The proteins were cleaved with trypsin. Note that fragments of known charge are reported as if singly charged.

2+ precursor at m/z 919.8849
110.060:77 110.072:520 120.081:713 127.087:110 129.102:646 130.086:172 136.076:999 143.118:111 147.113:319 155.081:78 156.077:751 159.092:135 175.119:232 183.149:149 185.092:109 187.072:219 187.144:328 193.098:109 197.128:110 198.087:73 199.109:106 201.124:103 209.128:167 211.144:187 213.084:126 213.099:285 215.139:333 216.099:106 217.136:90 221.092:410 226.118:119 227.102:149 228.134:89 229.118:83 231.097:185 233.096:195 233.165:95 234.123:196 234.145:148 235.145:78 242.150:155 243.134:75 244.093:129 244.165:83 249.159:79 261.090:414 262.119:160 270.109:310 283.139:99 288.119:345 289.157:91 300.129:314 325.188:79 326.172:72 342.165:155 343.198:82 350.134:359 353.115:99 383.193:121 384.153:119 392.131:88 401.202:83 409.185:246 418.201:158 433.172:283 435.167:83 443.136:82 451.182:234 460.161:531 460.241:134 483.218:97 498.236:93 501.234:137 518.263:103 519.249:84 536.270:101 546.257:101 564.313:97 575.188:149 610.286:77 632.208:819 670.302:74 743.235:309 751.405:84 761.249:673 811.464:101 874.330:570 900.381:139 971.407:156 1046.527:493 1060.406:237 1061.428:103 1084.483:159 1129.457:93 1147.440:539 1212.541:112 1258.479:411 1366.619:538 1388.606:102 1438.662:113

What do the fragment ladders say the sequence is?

For the precursor at m/z 919.8849 in charge state 2+, the neutral mass is 1837.755 Da.

The y series goes from the C-terminus, and its starting value is water plus a proton (19.018):
y1 156.077: +137.059 = H
y2 213.099: +57.022 = G
y3 300.129: +87.030 = S
y4 460.161: +160.032 = C(+57.02)
y5 575.188: +115.027 = D
y6 632.208: +57.020 = G
y7 761.249: +129.041 = E
y8 874.330: +113.081 = L/I
y9 1060.406: +186.076 = W
y10 1147.440: +87.034 = S
What remains between the final y ion and the whole peptide (MH+)? 691.32 = residues not identified by this step

b series (read from the N-terminus; start 1.007, a proton):
b2 221.092: +220.085 = perhaps G + Y (order unknown)
b3 350.134: +129.042 = E
b4 451.182: +101.048 = T

b 451.182 plus y 1147.440 differs from the neutral mass plus two protons by 241.15 = perhaps L/I + Q (order unknown)

So far the sequence reads <gap 220.085>ET<gap 241.15>SWLEGDC(+57.02)SGH, with masses in place of the unread parts. Each L may be isoleucine.

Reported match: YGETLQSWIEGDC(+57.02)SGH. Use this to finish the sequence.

YG weighs 220.085, for the gap of 220.085.
LQ weighs 241.143, for the gap of 241.15.
The whole peptide comes to 1837.758 Da, against 1837.755 measured.

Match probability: 99%
Annotation: 110.072 immonium H, 136.076 immonium Y, 156.077 y1, 159.092 immonium W, 187.072 internal-GE, 187.144 internal-TL-CO, 193.098 a2, 197.128 internal-TL-H2O, 198.087 internal-QS-H2O, 213.099 y2, 215.139 internal-TL, 216.099 internal-QS, 221.092 b2, 231.097 internal-ET, 242.150 internal-LQ, 243.134 internal-IE, 270.109 internal-GET-H2O, 288.119 internal-GET, 300.129 y3, 325.188 internal-TLQ-H2O, 343.198 internal-TLQ, 350.134 b3, 401.202 internal-GETL, 433.172 b4-H2O, 451.182 b4, 460.161 y4, 546.257 b5-H2O, 575.188 y5, 632.208 y6, 743.235 y7-H2O, 761.249 y7, 874.330 y8, 1060.406 y9, 1147.440 y10, 1258.479 y11-NH3, 1388.606 y12